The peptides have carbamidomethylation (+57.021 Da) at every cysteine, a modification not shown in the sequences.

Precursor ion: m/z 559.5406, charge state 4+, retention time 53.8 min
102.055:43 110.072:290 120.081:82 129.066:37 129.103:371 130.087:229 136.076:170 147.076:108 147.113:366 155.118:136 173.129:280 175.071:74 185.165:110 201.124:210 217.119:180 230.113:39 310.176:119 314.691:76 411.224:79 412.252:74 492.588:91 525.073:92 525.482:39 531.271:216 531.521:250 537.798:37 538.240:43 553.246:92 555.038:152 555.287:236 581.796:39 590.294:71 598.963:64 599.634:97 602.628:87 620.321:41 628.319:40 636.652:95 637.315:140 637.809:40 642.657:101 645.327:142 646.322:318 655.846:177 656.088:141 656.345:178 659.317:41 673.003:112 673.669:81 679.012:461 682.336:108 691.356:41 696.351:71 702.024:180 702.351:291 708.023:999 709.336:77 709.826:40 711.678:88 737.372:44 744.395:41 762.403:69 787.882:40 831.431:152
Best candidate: ISTKSVGRDEREDITHTYK, very strong, 99%
PTMs: none
Elemental formula: C94H155N29O34
Theoretical neutral mass: 2234.1291 Da
Cleavages seen: 11 of 18
Protein: Protein-glutamine gamma-glutamyltransferase 2 (TGM2, P21980)
Position in protein: 426-444
Species: Homo sapiens
Measured neutral mass: 2234.133 Da
Residues whose order the peaks leave open: S5-D9, R11-D13, T15-H16
Explained peaks:
102.055 43 imm. E
110.072 290 imm. H
120.081 82 ?
129.066 37 ?
129.103 371 y1-H2O
130.087 229 y1-NH3
136.076 170 imm. Y
147.076 108 y2-NH3++
147.113 366 y1
155.118 136 ?
173.129 280 a2
175.071 74 ?
185.165 110 ?
201.124 210 b2
217.119 180 y5+++
230.113 39 ?
310.176 119 y2
314.691 76 ?
411.224 79 y3
412.252 74 b4-H2O
492.588 91 ?
525.073 92 ?
525.482 39 ?
531.271 216 y18++++
531.521 250 y18++++ 13C
537.798 37 ?
538.240 43 ?
553.246 92 ?
555.038 152 precursor-H2O++++
555.287 236 precursor-NH3++++
581.796 39 y9++
590.294 71 ?
598.963 64 ?
599.634 97 ?
602.628 87 y15+++
620.321 41 ?
628.319 40 ?
636.652 95 ?
637.315 140 y10-H2O++
637.809 40 y10-NH3++
642.657 101 b17+++
645.327 142 y16+++
646.322 318 y10++
655.846 177 ?
656.088 141 ?
656.345 178 ?
659.317 41 ?
673.003 112 ?
673.669 81 ?
679.012 461 y17+++
682.336 108 ?
691.356 41 ?
696.351 71 ?
702.024 180 ?
702.351 291 ?
708.023 999 y18+++
709.336 77 ?
709.826 40 ?
711.678 88 ?
737.372 44 b13++
744.395 41 y6-H2O
762.403 69 y6
787.882 40 ?
831.431 152 ?

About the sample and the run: Organism: Homo sapiens. Proteolysis: trypsin. Fragmentation used: HCD.